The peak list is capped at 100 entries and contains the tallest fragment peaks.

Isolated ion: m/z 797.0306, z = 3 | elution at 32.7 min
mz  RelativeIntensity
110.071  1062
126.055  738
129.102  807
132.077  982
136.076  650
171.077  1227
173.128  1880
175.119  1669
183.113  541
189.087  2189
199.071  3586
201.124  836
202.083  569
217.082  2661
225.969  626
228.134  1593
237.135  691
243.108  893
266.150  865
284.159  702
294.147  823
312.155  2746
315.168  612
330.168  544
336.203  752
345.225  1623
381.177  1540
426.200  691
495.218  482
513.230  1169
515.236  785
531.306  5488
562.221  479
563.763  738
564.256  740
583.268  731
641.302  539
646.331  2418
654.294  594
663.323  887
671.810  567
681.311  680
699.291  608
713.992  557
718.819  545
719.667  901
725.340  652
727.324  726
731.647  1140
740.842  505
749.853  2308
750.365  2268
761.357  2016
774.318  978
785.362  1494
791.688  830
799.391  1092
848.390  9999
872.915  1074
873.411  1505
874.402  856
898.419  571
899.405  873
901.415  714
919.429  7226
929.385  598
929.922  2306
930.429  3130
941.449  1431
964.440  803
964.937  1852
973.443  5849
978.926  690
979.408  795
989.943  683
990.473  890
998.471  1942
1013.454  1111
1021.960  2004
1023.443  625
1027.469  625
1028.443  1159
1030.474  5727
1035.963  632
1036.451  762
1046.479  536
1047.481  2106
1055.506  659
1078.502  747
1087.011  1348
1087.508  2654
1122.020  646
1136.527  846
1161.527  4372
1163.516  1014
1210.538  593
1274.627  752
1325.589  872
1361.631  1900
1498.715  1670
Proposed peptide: ESLNSNM(ox)VHSINQASDDWGIR
Chance of being right: 99%
Molecular formula: C98H153N31O37S | Theoretical neutral mass: 2388.0764 Da | Neutral mass: 2388.070 Da
Peak assignments: 110.07 imm(H) | 173.13 internal-SL-CO | 175.12 y1 | 183.11 internal-SL-H2O | 189.09 a2 | 199.07 b2-H2O | 201.12 internal-SL | 202.08 internal-NS | 217.08 b2 | 228.13 internal-LN | 237.14 internal-VH | 243.11 internal-NQ | 312.16 b3-H2O | 315.17 internal-SLN | 330.17 b3 | 345.23 y3 | 381.18 y6²⁺ | 426.20 b4-H2O | 513.23 b5-H2O | 515.24 y9-H2O²⁺ | 531.31 y4 | 646.33 y5 | 671.81 b12²⁺ | 727.32 b13-NH3²⁺ | 740.84 y13-H2O²⁺ | 749.85 y13²⁺ | 761.36 y6 | 774.32 b7-H2O | 799.39 y14²⁺ | 848.39 y7 | 872.92 y15²⁺ | 873.41 y15²⁺ 13C | 901.42 y8-H2O | 919.43 y8 | 929.92 y16²⁺ | 930.43 y16²⁺ 13C | 941.45 y17-CH4SO²⁺ | 964.44 y17-H2O²⁺ | 964.94 y17-NH3²⁺ | 973.44 y17²⁺ | 998.47 y18-CH4SO²⁺ | 1021.96 y18-NH3²⁺ | 1028.44 b9 | 1030.47 y18²⁺ | 1047.48 y9 | 1078.50 y19-NH3²⁺ | 1087.01 y19²⁺ | 1087.51 y19²⁺ 13C | 1122.02 y20-NH3²⁺ | 1161.53 y10 | 1210.54 b11-H2O | 1274.63 y11 | 1325.59 b12-NH3 | 1361.63 y12 | 1498.72 y13

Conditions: The sample was taken from Scophthalmus maximus. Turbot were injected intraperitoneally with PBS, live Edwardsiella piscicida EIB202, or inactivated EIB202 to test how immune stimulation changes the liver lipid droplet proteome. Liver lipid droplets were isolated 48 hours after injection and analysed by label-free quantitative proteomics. Digest: trypsin. Setup: Q Exactive HF, HCD.